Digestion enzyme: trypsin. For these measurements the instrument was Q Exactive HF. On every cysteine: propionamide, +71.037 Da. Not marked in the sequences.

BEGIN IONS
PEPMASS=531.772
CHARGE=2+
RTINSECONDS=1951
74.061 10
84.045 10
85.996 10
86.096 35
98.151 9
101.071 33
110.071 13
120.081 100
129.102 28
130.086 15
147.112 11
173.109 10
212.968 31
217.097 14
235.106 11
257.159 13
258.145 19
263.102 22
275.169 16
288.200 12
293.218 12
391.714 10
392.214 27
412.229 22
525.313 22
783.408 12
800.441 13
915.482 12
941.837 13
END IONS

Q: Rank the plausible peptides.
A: FDQFLHQK
How sure: 99%
Alternative assignments: -

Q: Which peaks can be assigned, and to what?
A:
- 147.112: y1 +K
- 275.169: y2 +Q
- 412.229: y3 +H
- 525.313: y4 +L
- 800.441: y6 +QF
- 263.102: b2 +FD
- 129.102: y1-18
- 130.086: y1-17
- 257.159: y2-18
- 258.145: y2-17
- 783.408: y6-17
- 392.214: y6-17^2+
- 235.106: a2
- 84.045: imm Q-17
- 86.096: imm L/I
- 101.071: imm Q
- 110.071: imm H
- 120.081: imm F

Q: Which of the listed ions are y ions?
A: y1, y2, y3, y4 and y6.

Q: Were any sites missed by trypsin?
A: Zero.